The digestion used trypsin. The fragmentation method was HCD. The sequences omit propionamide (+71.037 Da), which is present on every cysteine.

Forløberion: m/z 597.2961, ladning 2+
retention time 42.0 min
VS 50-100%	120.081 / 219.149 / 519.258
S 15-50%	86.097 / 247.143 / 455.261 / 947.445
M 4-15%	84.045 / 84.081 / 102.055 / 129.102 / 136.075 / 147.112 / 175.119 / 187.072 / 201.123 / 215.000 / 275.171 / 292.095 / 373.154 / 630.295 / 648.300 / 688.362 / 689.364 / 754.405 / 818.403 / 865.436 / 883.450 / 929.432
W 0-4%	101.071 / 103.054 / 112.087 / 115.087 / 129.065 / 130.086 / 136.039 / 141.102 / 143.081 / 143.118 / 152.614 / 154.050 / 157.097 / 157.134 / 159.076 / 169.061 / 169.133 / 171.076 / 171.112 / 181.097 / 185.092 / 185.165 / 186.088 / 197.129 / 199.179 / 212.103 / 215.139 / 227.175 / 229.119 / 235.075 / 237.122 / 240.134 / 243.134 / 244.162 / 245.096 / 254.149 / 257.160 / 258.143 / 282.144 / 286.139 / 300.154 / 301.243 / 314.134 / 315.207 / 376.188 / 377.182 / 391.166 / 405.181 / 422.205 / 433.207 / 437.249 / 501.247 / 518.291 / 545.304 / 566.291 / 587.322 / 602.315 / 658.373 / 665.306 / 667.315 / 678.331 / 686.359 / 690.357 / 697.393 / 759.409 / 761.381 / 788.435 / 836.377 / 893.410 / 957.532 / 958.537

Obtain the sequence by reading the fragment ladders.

Precursor m/z 597.2961, charge 2+, neutral mass 1192.578 Da.

We read the y series from the C-terminus, starting from water plus a proton (19.018):
y1 147.112: +128.094 = K
y2 275.171: +128.059 = Q
y3 422.205: +147.034 = M(+15.99)
y4 519.258: +97.053 = P
y5 648.300: +129.042 = E
y6 761.381: +113.081 = L/I
y7 818.403: +57.022 = G
y8 947.445: +129.042 = E
From the last y ion up to MH+: 246.14 = a gap, perhaps F + V

Reading from the N-terminal end, the b series starts at a proton (1.007):
b2 247.143: +246.136 = a gap, perhaps F + V
b3 376.188: +129.045 = E
b4 433.207: +57.019 = G

Reading, N- to C-terminus: {246.136}EGLEPM[Oxidation]QK (unresolved stretches are given as masses). L = Leu or Ile.

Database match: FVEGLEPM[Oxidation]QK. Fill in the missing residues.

- FV: calculated 246.137, observed 246.136
Calculated mass 1192.580 Da; observed 1192.578 Da.

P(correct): 99%
Peak labels:
84.045,E-H2O immonium
84.081,K-NH3 immonium
86.097,L/I immonium
101.071,Q immonium
102.055,E immonium
120.081,F immonium
129.102,y1-H2O
130.086,y1-NH3
143.118,int(GL-CO)
147.112,y1
159.076,int(EG-CO)
169.061,int(EG-H2O)
171.112,int(GL)
187.072,int(EG)
201.123,int(VE-CO)
215.139,int(LE-CO)
219.149,a2
229.119,int(VE)
243.134,int(LE)
245.096,int(PM[Oxidation])
247.143,b2
257.160,y2-H2O
258.143,y2-NH3
275.171,y2
282.144,int(EGL-H2O)
286.139,int(VEG)
300.154,int(EGL)
373.154,int(PM[Oxidation]Q)
376.188,b3
405.181,y3-NH3
422.205,y3
433.207,b4
455.261,y4-CH4SO
501.247,y4-H2O
519.258,y4
630.295,y5-H2O
648.300,y5
754.405,y7-CH4SO
761.381,y6
818.403,y7
883.450,y8-CH4SO
929.432,y8-H2O
947.445,y8